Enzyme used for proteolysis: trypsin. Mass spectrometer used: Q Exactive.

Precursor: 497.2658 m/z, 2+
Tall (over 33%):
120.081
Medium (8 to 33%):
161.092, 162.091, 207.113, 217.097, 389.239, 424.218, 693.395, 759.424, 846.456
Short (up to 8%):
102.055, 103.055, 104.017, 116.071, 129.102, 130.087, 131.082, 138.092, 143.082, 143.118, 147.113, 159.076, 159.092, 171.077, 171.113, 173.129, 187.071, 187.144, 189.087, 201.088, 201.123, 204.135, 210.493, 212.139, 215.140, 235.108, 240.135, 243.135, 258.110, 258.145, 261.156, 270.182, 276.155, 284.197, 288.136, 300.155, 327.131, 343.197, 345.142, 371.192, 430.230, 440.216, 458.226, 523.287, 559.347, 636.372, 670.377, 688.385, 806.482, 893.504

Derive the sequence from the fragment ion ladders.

At charge 2+, a precursor m/z of 497.2658 gives a neutral mass of 992.517 Da.

y ladder as read from the C-terminus, with water plus a proton (19.018) as the base:
y1 147.113: +128.095 = K
y2 276.155: +129.042 = E
y3 389.239: +113.084 = L/I
y5 559.347: +170.108 = a gap consistent with A + V, or G + L/I
y6 688.385: +129.038 = E
y7 759.424: +71.039 = A
y8 846.456: +87.032 = S
Last y ion to MH+: 147.07 = F

Reading, N- to C-terminus: FSAE<170.108>LEK (unresolved stretches are given as masses). L is written for L/I.

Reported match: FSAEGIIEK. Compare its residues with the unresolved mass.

The gap of 170.108 is GI, calculated 170.106.
Total: 992.518 Da calculated, 992.517 Da from the precursor.

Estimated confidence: 0.99
Peaks accounted for: {"102.06": "imm. E", "120.08": "imm. F", "129.10": "y1-H2O", "130.09": "y1-NH3", "131.08": "internal SA-CO", "143.12": "internal GI-CO", "147.11": "y1", "159.08": "internal SA", "171.11": "internal GI", "187.07": "internal EG", "201.09": "internal AE", "207.11": "a2", "215.14": "internal IE-CO", "217.10": "b2-H2O", "235.11": "b2", "243.14": "internal IE", "258.11": "internal AEG", "258.15": "y2-H2O", "276.16": "y2", "284.20": "internal GII", "288.14": "b3-H2O", "300.16": "internal EGI", "345.14": "internal SAEG", "371.19": "internal AEGI", "389.24": "y3", "559.35": "y5", "670.38": "y6-H2O", "688.39": "y6", "759.42": "y7", "846.46": "y8"}